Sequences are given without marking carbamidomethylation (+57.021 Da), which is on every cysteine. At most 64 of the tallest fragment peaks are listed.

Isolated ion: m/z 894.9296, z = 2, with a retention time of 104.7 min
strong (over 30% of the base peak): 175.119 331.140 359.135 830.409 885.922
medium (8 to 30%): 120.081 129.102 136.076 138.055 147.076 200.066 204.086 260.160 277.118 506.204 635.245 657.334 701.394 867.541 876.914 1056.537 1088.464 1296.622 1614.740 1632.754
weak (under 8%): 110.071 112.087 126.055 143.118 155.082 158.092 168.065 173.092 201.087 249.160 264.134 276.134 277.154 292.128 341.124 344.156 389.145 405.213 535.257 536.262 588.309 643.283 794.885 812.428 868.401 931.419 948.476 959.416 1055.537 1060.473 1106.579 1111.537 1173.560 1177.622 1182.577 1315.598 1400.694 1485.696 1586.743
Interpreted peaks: none
Peptide: no peptide assigned
Measured neutral mass: 1787.845 Da

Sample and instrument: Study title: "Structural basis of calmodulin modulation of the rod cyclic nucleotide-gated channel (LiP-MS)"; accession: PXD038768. Biological source: Bos taurus. The peptides come from proteins digested with trypsin. Peptides were fragmented with HCD and the spectra were recorded on Orbitrap Exploris 480.